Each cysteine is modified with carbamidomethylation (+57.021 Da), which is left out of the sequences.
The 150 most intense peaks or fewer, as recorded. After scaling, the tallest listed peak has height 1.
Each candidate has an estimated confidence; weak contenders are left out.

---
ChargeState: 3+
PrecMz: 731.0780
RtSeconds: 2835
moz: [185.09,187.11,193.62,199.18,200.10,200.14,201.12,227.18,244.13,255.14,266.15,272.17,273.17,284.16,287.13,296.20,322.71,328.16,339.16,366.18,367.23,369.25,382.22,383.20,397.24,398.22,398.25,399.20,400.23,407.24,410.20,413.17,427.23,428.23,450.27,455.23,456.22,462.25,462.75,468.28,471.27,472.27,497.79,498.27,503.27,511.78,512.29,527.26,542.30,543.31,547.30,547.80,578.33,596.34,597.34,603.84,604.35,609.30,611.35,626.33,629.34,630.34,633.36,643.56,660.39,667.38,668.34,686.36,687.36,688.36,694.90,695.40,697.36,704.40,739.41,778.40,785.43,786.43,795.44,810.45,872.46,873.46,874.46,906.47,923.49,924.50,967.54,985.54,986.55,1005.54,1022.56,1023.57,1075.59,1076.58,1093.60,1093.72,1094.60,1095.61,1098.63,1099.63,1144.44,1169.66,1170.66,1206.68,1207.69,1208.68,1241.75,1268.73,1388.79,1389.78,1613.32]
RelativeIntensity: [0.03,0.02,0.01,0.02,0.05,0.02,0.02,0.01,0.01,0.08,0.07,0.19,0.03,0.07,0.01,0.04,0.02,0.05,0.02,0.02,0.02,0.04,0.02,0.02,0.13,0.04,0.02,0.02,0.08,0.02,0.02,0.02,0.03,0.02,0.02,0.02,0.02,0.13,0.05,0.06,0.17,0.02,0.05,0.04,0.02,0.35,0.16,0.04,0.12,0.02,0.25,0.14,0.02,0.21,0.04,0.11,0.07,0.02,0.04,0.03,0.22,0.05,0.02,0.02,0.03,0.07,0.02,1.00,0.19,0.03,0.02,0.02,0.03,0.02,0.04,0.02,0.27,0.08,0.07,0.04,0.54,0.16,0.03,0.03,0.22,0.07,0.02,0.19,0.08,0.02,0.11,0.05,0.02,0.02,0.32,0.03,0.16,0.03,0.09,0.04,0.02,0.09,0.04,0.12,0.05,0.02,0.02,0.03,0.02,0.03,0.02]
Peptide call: PSVIAQAQQVALLSVGSAAQPR - very high, 99%
Formula: C95H163N29O30 | Precursor error: +0.0 ppm | Bonds covered: 19 of 21 | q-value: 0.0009 | Protein match: NADH-ubiquinone oxidoreductase-like protein (CTHT_0063510, G0SEF0) | Location: 92-113 | Protein's organism: Chaetomium thermophilum | Observed mass: 2190.212 Da | Order not fixed by the main ion series: P1-S2, P21-R22
Matched peaks:
185.09 → b2
187.11 → SV internal
199.18 → LL-CO internal
200.10 → AQ internal
201.12 → LS internal
227.18 → LL internal
244.13 → SVG internal
255.14 → y2-NH3
266.15 → b3-H2O
272.17 → y2
273.17 → y2 isotope
284.16 → b3
287.13 → GSAA internal
328.16 → QAQ internal
369.25 → a4
382.22 → y3-H2O
383.20 → y3-NH3
397.24 → b4
398.25 → b4 isotope
399.20 → AQAQ internal
400.23 → y3
427.23 → AQQV internal
450.27 → b5-H2O
456.22 → QAQQ internal
468.28 → b5
471.27 → y4
472.27 → y4 isotope
542.30 → y5
543.31 → y5 isotope
578.33 → b6-H2O
596.34 → b6
597.34 → b6 isotope
629.34 → y6
630.34 → y6 isotope
667.38 → b7
668.34 → y7-H2O
686.36 → y7
687.36 → y7 isotope
688.36 → y7 2nd isotope
778.40 → b8-NH3
785.43 → y8
786.43 → y8 isotope
795.44 → b8
872.46 → y9
873.46 → y9 isotope
874.46 → y9 2nd isotope
906.47 → b9-NH3
923.49 → b9
924.50 → b9 isotope
967.54 → y10-H2O
985.54 → y10
986.55 → y10 isotope
1005.54 → b10-NH3
1022.56 → b10
1023.57 → b10 isotope
1075.59 → b11-H2O
1093.60 → b11
1094.60 → b11 isotope
1095.61 → b11 2nd isotope
1098.63 → y11
1099.63 → y11 isotope
1169.66 → y12
1170.66 → y12 isotope
1206.68 → b12
1207.69 → b12 isotope
1268.73 → y13
1388.79 → b14-H2O
1389.78 → b14-NH3

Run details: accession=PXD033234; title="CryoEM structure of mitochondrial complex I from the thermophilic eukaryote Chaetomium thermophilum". The sample was sourced from Thermochaetoides thermophila. Cleaved with trypsin. Tandem mass spectra were obtained on Orbitrap Fusion Lumos by means of HCD fragmentation.